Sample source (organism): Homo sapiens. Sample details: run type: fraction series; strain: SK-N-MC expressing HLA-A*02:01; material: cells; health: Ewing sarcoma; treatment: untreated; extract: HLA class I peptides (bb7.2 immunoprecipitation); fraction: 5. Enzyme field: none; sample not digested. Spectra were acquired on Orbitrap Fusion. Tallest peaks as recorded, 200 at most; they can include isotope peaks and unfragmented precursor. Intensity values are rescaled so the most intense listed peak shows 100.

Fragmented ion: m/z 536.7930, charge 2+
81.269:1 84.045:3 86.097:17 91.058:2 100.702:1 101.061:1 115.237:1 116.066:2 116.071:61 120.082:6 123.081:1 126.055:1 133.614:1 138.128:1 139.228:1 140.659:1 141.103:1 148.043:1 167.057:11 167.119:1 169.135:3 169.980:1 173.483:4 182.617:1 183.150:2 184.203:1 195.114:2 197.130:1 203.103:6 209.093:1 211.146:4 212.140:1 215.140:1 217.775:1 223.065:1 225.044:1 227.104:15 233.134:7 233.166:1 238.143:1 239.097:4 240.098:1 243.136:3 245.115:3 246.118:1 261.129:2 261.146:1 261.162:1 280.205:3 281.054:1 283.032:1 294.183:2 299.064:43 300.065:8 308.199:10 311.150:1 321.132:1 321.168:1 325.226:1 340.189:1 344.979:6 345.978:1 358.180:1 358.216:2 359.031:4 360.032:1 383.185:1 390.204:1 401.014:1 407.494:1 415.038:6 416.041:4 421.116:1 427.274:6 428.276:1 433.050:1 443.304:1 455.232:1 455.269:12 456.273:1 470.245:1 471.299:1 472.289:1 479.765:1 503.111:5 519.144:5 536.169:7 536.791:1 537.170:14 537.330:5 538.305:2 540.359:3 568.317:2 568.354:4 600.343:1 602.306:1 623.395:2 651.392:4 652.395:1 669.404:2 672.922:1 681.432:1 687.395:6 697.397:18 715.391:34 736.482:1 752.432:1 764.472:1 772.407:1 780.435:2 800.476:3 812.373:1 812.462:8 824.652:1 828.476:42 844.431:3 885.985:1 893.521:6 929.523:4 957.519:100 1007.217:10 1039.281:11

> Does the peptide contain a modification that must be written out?
Reportable modification: yes; oxidation on M1.

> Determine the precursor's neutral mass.
1071.571 Da, which is the difference m/z − 1.00728 multiplied by 2.

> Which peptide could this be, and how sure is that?
M(ox)LPPLFLEP 99%

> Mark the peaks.
immonium E-H2O (84.045) | immonium L/I (86.097) | y1 (116.071) | immonium F (120.082) | int PP-CO (167.119) | int LP-CO (183.150) | int PP (195.114) | b2-CH4SO (197.130) | int LP (211.146) | int LE-CO (215.140) | y2-H2O (227.104) | a2 (233.134) | int LF-CO (233.166) | int LE (243.136) | y2 (245.115) | y2 iso1 (246.118) | b2 (261.129) | int LF (261.162) | b3-CH4SO (294.183) | int LPP (308.199) | y3-H2O (340.189) | b3 (358.180) | int PLF (358.216) | int FLE (390.204) | b4 (455.232) | int PPLF (455.269) | int PPLF iso1 (456.273) | int PLFL (471.299) | p 2+ (536.791) | b5 (568.317) | int PPLFL (568.354) | y5-H2O (600.343) | b6-CH4SO (651.392) | b6-CH4SO iso1 (652.395) | a6 (687.395) | y6-H2O (697.397) | b6 (715.391) | b7-CH4SO (764.472) | a7 (800.476) | y7 (812.462) | b7 (828.476) | b8-CH4SO (893.521) | a8 (929.523) | b8 (957.519)

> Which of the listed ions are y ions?
y1, y2 and y7.